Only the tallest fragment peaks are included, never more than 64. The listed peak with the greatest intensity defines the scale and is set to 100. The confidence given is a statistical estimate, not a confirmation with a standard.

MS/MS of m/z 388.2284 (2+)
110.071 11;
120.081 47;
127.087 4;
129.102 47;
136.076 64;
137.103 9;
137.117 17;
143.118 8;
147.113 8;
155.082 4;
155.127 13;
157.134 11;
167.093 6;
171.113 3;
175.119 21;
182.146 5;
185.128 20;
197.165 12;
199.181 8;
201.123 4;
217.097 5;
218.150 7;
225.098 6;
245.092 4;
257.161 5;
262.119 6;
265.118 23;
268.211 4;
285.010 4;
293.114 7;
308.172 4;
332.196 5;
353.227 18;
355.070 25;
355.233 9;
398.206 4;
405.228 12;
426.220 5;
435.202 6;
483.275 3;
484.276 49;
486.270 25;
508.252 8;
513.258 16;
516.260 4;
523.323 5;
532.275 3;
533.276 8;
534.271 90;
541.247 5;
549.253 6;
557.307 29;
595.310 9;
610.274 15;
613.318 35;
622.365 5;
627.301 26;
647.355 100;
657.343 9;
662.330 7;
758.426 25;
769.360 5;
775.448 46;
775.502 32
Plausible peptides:
1. KVLGC(cam)AK (75%)
2. KLVGC(cam)AK (15%)
Neutral mass: 774.442 Da
Peak labels for the leading candidate:
ion	m/z
y_1	147.11
y_2	218.15
y_4	435.20
y_6	647.36
y_1-H2O	129.10
y_2-NH3	201.12
prec	775.45

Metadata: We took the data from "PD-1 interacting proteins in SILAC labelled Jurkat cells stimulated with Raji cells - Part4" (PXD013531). Organism(s): Homo sapiens. Sample conditions: strain: Jurkat T cells with heavy-labelled Raji B cells; material: PD-1-OST affinity-purified complexes from cell lysate; extract: Strep-Tactin affinity purification. Cleaved with trypsin. Which instrument? Orbitrap Fusion Lumos. Note that fragments of known charge are reported as if singly charged.